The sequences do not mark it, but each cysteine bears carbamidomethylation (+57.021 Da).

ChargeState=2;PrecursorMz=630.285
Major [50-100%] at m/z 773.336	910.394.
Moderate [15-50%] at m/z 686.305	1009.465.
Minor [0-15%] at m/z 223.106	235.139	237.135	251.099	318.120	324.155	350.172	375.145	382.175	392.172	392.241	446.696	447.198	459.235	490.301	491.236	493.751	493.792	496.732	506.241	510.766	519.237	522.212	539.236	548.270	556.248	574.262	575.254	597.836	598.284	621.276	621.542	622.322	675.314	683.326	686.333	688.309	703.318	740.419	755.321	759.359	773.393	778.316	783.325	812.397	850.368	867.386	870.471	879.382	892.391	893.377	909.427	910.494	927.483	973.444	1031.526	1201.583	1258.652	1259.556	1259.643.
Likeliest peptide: SYVHSFFGCR
Assignment confidence: 99%
Elemental formula: C57H78N16O15S; Calculated monoisotopic mass: 1258.5553 Da; Bonds covered: 6 of 9; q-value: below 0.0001; Order not shown by the fragments: S1-Y2, G8-R10
Assignments: 910.39 y7 | 773.34 y6 | 686.31 y5 | 1009.47 y8 | 1259.56 precursor | 223.11 a2 | 539.24 y4 | 755.32 y6-H2O | 893.38 y7-NH3 | 522.21 y4-NH3 | 375.15 y3-NH3 | 446.70 y7-H2O^2 | 621.28 precursor-H2O^2 | 892.39 y7-H2O | 251.10 b2 | 382.18 internal-SFF | 496.73 y8-NH3^2 | 318.12 y2-NH3 | 392.17 y3 | 574.26 b5 | 237.14 internal-VH | 703.32 b6-H2O | 350.17 b3 | 556.25 b5-H2O

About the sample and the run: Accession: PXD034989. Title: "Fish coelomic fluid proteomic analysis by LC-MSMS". Digestion enzyme: trypsin. Measured on timsTOF Pro.